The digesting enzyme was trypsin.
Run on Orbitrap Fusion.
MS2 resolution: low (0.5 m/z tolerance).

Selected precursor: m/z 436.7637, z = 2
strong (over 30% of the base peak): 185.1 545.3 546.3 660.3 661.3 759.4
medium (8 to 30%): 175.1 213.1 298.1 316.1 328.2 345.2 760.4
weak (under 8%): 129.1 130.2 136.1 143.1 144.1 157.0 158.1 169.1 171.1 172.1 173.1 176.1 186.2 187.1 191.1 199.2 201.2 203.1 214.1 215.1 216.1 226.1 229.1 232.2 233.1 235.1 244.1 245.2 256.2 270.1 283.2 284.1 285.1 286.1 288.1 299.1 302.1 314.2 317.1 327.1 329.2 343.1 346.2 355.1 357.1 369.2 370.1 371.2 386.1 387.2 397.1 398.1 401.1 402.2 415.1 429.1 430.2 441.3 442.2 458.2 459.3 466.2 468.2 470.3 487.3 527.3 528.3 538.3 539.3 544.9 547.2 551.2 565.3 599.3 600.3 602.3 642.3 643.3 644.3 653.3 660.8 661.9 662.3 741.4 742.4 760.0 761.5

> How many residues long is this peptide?
The peptide has 8 residues.

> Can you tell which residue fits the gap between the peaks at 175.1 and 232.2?
Observed 57.1, residue mass 57.0, matched to glycine (G).

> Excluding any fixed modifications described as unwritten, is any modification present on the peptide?
No reportable modification.

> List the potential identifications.
- IVDSLLGR, 0.99

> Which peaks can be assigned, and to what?
175.1 [y1]; 232.2 [y2]; 345.2 [y3]; 458.2 [y4]; 545.3 [y5]; 660.3 [y6]; 759.4 [y7]; 213.1 [b2]; 328.2 [b3]; 157.0 [y1-18]; 158.1 [y1-17]; 215.1 [y2-17]; 441.3 [y4-17]; 527.3 [y5-18]; 642.3 [y6-18]; 741.4 [y7-18]; 397.1 [b4-18]; 185.1 [a2]; 546.3 [y5 M+1]

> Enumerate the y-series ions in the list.
y1, y2, y3, y4, y5, y6 and y7.

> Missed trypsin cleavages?
The peptide contains none.

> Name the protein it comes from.
Glucose-1-phosphate thymidyltransferase (Tery_1537, Q115K6), residues 330 to 337.